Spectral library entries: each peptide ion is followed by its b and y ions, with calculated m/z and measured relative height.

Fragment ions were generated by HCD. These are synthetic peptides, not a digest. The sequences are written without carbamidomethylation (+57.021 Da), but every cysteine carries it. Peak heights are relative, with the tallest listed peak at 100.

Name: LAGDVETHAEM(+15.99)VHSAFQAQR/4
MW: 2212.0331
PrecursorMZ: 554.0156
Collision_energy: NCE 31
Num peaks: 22
175.119 9 y1
185.128 39 b2
242.150 8 b3
472.738 11 y8++
509.909 5 y13+++
512.241 5 b10++
522.273 5 y9++
543.591 7 y14+++
586.606 6 y15+++
619.628 16 y16+++
649.342 11 y5
657.971 10 y17+++
660.312 7 y11++
676.978 100 y18+++
695.830 13 y12++
700.657 99 y19+++
720.379 17 y6
764.360 15 y13++
807.411 25 y7
814.884 21 y14++
879.405 8 y15++
944.470 6 y8

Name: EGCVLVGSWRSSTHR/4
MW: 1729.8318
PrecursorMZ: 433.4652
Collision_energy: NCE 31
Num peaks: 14
175.119 12 y1
312.178 1 y2
339.506 1 y8+++
347.102 8 b3
358.513 2 y9+++
372.199 1 y6++
446.170 6 b4
462.253 1 y12+++
465.239 8 y7++
508.755 10 y8++
537.265 100 y9++
586.800 43 y10++
587.290 31 y5
643.342 9 y11++

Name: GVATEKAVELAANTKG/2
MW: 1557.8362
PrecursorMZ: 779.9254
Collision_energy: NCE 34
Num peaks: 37
157.097 86 b2
204.134 100 y2
228.134 60 b3
305.182 60 y3
329.182 40 b4
419.225 49 y4
443.237 7 b9++
458.225 23 b5
490.262 46 y5
499.779 16 b10++
535.298 14 b11++
551.317 19 y11++
561.299 44 y6
570.817 4 b12++
586.320 16 b6
615.838 3 y12++
627.838 3 b13++
657.357 75 b7
666.362 19 y13++
674.383 33 y7
678.362 5 b14++
701.880 29 y14++
751.415 4 y15++
756.425 34 b8
803.426 44 y8
885.468 50 b9
902.494 38 y9
973.531 65 y10
998.552 29 b10
1069.589 27 b11
1101.626 38 y11
1140.626 19 b12
1230.669 23 y12
1254.669 11 b13
1331.717 13 y13
1355.717 5 b14
1402.754 8 y14